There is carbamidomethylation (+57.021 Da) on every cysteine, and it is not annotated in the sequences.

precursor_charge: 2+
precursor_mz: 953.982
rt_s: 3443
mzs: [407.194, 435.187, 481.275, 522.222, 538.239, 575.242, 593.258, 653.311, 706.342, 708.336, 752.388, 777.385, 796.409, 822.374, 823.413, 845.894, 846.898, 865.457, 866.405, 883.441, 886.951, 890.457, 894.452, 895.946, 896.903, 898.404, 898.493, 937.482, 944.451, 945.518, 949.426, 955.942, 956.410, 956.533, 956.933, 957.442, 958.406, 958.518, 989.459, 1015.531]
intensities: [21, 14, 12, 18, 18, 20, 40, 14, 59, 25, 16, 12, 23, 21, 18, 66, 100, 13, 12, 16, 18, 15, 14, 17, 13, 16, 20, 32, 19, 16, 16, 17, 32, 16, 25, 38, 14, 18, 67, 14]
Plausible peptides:
1. VLEDGDLQTLGIIDYDK - 0.60
What each peak is: y5 653.311, y7 +GI 823.413, y3-H2O 407.194, y4-H2O 522.222, y16-NH3^2 895.946

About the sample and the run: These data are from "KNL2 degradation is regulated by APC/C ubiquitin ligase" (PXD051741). Sample source (organism): Arabidopsis thaliana. The study asks how the kinetochore protein KNL2 is degraded in Arabidopsis and tests the role of the APC/C ubiquitin ligase. Tagged KNL2 was affinity-purified from Arabidopsis suspension cells, and the co-purified proteins were identified by gel-based LC-MS/MS to find interaction partners, including ubiquitin-pathway proteins. Digestion of the proteins employed trypsin. Spectrometer: maXis.